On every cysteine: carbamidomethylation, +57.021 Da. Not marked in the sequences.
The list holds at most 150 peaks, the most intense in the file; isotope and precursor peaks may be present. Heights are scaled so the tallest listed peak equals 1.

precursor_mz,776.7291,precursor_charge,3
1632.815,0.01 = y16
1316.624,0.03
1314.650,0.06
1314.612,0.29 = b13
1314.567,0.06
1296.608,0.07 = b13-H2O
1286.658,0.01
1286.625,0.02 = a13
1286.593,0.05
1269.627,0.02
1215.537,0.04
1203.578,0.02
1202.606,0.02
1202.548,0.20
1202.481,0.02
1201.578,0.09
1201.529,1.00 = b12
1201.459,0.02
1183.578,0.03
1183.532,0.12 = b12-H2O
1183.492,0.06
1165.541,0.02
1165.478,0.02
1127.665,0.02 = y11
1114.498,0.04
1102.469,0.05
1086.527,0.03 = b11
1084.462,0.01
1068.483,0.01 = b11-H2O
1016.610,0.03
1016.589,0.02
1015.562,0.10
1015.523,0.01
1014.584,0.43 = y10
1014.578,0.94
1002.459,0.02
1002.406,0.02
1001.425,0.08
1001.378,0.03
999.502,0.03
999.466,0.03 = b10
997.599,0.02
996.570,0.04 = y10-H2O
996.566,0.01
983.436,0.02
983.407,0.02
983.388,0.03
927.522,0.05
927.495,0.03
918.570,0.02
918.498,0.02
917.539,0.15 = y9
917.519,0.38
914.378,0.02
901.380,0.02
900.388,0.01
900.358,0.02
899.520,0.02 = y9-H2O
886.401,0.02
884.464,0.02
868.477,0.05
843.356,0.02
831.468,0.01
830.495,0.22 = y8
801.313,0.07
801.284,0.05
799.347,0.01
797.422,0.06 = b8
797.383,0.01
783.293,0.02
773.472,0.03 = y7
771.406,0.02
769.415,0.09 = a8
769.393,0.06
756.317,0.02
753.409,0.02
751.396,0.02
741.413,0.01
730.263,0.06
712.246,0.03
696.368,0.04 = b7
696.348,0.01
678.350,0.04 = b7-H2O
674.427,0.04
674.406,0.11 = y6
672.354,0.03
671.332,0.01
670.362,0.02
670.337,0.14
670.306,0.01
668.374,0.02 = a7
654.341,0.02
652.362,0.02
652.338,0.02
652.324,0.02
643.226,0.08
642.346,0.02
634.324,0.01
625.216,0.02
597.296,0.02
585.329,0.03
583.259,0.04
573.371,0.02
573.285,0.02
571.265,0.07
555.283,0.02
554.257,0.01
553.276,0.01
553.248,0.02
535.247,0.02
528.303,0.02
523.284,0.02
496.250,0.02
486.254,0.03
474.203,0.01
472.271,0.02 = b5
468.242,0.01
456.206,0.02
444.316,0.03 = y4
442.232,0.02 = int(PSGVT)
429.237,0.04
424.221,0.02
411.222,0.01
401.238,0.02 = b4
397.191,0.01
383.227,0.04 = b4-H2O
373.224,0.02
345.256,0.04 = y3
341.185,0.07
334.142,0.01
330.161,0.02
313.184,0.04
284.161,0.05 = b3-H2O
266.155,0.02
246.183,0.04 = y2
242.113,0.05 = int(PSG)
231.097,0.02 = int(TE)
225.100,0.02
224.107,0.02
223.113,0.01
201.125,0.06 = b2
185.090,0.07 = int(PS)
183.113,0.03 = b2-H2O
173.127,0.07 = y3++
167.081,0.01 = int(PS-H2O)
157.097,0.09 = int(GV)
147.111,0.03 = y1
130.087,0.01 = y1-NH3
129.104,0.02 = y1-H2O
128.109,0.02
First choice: VTTVASHTSDSDIPSGVTEVVVK
Match confidence: high
Mods: none
Calculated monoisotopic mass: 2327.1856 Da
Precursor error: -8.7 ppm
Backbone bonds with an ion: 17 of 22

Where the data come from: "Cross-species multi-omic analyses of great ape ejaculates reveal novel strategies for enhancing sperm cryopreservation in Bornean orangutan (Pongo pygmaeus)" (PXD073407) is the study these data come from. Species listed for the study: Pan troglodytes and Pongo pygmaeus. Recorded for this sample: material: seminal plasma. Proteins were subjected to digestion with trypsin. Source instrument: Orbitrap Fusion.